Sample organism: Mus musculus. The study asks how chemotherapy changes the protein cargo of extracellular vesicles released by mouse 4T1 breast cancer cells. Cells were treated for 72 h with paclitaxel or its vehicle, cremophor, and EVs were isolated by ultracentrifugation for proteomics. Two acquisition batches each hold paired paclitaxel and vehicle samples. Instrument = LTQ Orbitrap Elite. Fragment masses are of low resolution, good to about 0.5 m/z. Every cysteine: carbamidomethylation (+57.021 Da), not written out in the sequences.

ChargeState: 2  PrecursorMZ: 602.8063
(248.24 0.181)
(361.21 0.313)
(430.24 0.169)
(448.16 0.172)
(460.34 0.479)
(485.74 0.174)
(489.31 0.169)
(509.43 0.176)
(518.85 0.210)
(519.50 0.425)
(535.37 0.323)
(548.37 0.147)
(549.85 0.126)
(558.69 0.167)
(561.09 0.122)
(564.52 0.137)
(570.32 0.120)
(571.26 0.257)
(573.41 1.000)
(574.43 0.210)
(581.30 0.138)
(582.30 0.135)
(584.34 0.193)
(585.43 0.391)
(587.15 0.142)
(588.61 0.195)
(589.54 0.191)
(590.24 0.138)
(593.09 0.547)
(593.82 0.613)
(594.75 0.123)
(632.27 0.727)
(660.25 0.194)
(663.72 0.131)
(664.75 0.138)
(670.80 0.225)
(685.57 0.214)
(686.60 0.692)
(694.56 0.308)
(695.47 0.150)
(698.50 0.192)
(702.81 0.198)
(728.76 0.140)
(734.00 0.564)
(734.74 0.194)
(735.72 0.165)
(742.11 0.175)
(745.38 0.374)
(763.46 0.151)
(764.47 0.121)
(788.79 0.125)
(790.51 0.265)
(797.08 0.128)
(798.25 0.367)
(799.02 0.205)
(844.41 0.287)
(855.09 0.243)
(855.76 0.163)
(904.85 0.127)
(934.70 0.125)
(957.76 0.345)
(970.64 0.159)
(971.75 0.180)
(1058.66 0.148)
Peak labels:
- 573.41: y5
- 632.27: b6
- 686.60: y6
- 593.82: precursor-H2O 2+
- 460.34: y4
- 745.38: b7
- 361.21: y3
- 844.41: b8
- 574.43: y5 M+1
- 248.24: y2
- 448.16: b4
- 430.24: b4-H2O
- 1058.66: b10
Likeliest peptide: (-nh3)-CCSGAIIVLTK
Confidence: very high
Monoisotopic mass: 1203.5992 Da
Mass error: -0.9 ppm
Explained intensity: 34%
Bonds covered: 7 of 10
From protein: Pyruvate kinase PKM (Pkm, P52480)
Species: Mus musculus
Observed mass: 1203.598 Da